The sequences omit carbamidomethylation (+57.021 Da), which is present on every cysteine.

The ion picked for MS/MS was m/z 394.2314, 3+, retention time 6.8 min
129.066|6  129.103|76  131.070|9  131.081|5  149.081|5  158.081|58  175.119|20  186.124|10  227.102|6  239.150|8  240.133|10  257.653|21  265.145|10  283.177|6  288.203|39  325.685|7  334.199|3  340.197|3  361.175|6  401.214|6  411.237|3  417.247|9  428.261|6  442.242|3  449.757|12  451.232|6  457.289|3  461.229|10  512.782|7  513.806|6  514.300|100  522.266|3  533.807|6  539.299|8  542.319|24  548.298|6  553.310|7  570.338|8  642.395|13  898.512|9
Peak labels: 175.119: y(1) +R, 288.203: y(2) +L, 417.247: y(3) +E, 514.300: y(4) +P, 257.653: y(4)++, 642.395: y(5) +K, 898.512: y(8) +GAQ, 449.757: y(8)++, 513.806: y(9)++ +K, 542.319: y(10)++ +G, 283.177: b(3) +PGK, 340.197: b(4) +G, 411.237: b(5) +A, 539.299: b(6) +Q, 334.199: b(7)++ +K, 533.807: y(10)-NH3++, 522.266: b(6)-NH3, 325.685: b(7)-NH3++, 129.066: internal-GA, 186.124: internal-GK, 227.102: internal-PE
Peptide matches:
1. PGKGAQKPELR, very high
Molecular formula: C51H89N17O15; Calculated mass: 1179.6724 Da; Mass error: -0.0 ppm; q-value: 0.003; Neutral mass: 1179.672 Da; Cleavage: one end was not made by the enzyme

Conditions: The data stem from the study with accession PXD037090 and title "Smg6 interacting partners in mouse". Sample: Mus musculus. The sample: material: testis lysate; treatment: immunoprecipitation with anti-SMG7. The protein sample was treated with trypsin for digestion. Acquired on LTQ Orbitrap Elite with HCD.